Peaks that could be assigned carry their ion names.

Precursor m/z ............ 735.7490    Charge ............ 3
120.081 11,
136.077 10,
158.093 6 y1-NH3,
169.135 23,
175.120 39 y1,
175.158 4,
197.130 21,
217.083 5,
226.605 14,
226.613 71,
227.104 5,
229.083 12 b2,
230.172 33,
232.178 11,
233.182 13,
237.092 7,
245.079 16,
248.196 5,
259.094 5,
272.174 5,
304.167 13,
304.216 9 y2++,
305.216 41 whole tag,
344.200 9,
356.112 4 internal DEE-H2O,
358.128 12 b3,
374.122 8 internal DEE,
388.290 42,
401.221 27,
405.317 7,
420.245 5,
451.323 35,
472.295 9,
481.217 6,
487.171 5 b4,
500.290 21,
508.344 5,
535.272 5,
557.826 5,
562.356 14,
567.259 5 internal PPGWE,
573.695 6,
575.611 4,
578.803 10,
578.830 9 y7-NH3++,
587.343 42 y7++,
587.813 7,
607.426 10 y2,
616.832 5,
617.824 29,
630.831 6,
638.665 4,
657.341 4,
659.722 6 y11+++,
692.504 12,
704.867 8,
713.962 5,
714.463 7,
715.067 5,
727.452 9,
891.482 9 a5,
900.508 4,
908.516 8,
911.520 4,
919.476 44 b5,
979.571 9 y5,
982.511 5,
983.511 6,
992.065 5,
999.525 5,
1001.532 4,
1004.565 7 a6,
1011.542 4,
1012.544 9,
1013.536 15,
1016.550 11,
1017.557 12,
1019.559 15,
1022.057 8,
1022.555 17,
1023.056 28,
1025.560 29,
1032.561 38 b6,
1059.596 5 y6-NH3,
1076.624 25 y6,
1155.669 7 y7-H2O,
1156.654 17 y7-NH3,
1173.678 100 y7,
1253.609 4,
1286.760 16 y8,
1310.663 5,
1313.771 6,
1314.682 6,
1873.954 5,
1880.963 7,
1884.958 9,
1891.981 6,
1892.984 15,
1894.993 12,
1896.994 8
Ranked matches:
#1 [+42.0106]-ADEEK[+304.2071]LPPGWEK[+304.2071]R, 99%
Modified residues: acetylation on the N-terminus, a TMTpro tag on K5 and a TMTpro tag on K12
Molecular formula: C87[13C]14H159N21[15N]4O29
Monoisotopic mass: 2204.2087 Da
Precursor mass error: +7.5 ppm
Backbone bonds with an ion: 9 of 12
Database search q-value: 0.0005
Protein: Peptidyl-prolyl cis-trans isomerase NIMA-interacting 1 (Pin1, Q9QUR7)
Position in protein: 2-14

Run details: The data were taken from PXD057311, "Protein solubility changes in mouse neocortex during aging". The origin of the sample is Mus musculus. The sample: run type: fraction series; material: neocortex; fraction: basic pH fraction 64. The digesting enzyme was trypsin. Acquisition: HCD on Orbitrap Exploris 480.